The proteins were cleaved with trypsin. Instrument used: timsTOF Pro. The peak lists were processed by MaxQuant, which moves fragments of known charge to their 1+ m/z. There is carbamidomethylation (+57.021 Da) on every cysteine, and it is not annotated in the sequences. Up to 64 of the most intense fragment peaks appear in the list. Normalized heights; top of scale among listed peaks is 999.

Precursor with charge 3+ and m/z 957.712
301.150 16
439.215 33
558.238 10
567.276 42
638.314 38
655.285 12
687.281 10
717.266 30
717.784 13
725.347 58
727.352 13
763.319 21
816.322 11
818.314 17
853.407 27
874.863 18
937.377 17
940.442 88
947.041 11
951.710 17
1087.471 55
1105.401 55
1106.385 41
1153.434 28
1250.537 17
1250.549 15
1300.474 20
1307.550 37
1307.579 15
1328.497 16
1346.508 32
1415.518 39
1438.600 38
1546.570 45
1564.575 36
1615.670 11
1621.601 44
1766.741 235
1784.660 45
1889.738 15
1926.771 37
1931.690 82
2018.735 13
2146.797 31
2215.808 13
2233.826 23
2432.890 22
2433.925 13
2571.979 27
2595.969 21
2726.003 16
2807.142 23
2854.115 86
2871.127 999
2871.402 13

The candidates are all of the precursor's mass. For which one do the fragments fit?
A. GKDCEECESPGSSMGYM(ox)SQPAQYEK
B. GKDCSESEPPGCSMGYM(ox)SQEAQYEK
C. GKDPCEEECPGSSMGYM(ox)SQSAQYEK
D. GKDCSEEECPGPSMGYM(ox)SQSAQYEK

C (GKDPCEEECPGSSMGYM(ox)SQSAQYEK).

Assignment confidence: 99%
Peak labels:
301.150 b3
439.215 y3
558.238 b5
567.276 y4
638.314 y5
687.281 b6
717.266 b13(2+)
725.347 y6
763.319 y13(2+)
816.322 b7
853.407 y7
874.863 y16-H2O(2+)
940.442 y8
951.710 precursor-H2O(3+)
1087.471 y9
1105.401 b9
1250.537 y10
1307.550 y11
1328.497 b12-H2O
1346.508 b12
1415.518 b13-H2O
1438.600 y12
1546.570 b14-H2O
1564.575 b14
1621.601 b15
1766.741 y16
1784.660 b16
1926.771 y17
1931.690 b17
2018.735 b18
2146.797 b19
2215.808 b20-H2O
2233.826 b20
2432.890 b22
2595.969 b23
2871.127 precursor